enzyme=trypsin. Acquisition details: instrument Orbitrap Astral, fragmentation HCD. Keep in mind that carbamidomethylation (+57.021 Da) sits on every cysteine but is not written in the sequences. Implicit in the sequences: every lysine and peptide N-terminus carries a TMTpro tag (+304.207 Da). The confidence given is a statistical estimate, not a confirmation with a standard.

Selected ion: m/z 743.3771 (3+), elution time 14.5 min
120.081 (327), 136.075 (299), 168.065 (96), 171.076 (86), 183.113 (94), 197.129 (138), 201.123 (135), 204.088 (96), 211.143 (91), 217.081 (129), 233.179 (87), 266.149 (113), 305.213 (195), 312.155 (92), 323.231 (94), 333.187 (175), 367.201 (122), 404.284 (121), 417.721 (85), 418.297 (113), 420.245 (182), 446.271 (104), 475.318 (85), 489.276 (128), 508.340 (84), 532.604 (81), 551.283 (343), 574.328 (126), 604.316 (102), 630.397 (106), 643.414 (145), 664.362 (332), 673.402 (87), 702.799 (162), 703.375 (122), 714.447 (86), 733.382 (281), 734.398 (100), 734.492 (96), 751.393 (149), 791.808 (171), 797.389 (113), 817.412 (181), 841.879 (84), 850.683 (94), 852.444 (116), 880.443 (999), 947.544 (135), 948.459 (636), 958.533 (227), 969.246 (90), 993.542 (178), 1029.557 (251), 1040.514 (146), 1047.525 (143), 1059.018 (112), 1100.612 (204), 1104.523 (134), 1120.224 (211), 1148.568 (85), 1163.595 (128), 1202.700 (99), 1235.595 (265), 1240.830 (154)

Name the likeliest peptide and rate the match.
DMLSELSTVMNEQITGR
Match confidence: 0.99

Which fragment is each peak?
mz,ion
183.113,internal-LS-H2O
201.123,internal-LS
217.081,internal-SE
305.213,tag ion
333.187,y3
420.245,b1
446.271,y4
551.283,b2
574.328,y5
664.362,b3
703.375,y6
733.382,b4-H2O
751.393,b4
817.412,y7
852.444,a5
880.443,b5
948.459,y8
993.542,b6
1047.525,y9
1148.568,y10
1163.595,b8-H2O
1235.595,y11

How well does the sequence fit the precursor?
Calculated m/z: 743.3789; error: -2.4 ppm.

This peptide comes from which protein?
Dedicator of cytokinesis protein 10 (DOCK10, Q96BY6), residues 2136 to 2152.

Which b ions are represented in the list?
b1, b2, b3, b4, b5 and b6.